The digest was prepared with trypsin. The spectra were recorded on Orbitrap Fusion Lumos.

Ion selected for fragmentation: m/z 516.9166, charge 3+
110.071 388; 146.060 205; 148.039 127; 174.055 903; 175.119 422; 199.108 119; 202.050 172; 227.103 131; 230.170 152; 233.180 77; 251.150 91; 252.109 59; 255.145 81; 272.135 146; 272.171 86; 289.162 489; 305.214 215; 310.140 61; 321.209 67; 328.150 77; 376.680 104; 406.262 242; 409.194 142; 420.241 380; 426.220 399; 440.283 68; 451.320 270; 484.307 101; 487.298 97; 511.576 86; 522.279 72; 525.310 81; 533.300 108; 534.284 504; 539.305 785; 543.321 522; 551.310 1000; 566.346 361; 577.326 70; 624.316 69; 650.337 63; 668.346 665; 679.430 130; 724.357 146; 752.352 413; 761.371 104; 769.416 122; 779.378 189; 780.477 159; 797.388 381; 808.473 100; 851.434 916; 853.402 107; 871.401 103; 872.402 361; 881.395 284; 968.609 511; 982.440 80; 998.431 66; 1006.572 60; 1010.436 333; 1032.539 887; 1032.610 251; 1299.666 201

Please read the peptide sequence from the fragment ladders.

The precursor has m/z 516.9166 and charge 3+, which gives a neutral mass of 1547.728 Da.

y series, C-terminal residue first, counted from water plus a proton (19.018):
y1 175.119: +156.101 = R
y2 289.162: +114.043 = N
y3 426.220: +137.058 = H
y4 539.305: +113.085 = L/I
y5 668.346: +129.041 = E
y6 797.388: +129.042 = E
Last y -> MH+ (whole peptide): 751.35 = a gap, not read here

b ions: N-terminus first, starting mass one proton (1.007):
b1 420.241: +419.234 = D with the terminal +304.21
b2 534.284: +114.043 = N
b 752.352: +218.068 = a gap that may be A + M(+15.99), or M + S (this step gives no order)
b 881.395: +129.043 = E
b 1010.436: +129.041 = E

Partial sequence: (tmtpro)-DN{218.068}EELHNR. L is written for L/I.

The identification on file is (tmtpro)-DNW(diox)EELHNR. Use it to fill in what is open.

The gap of 218.068 is W(diox), calculated 218.069.
Whole peptide: calculated 1547.729 Da, measured 1547.728.

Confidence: fairly high
What each peak is:
- 110.07: immonium H
- 175.12: y1
- 272.14: y2-NH3
- 289.16: y2
- 305.21: cleaved tag
- 409.19: y3-NH3
- 420.24: b1
- 426.22: y3
- 522.28: y4-NH3
- 534.28: b2
- 539.31: y4
- 650.34: y5-H2O
- 668.35: y5
- 724.36: a3
- 752.35: b3
- 779.38: y6-H2O
- 797.39: y6
- 853.40: a4
- 881.40: b4
- 982.44: a5
- 998.43: y7-NH3
- 1010.44: b5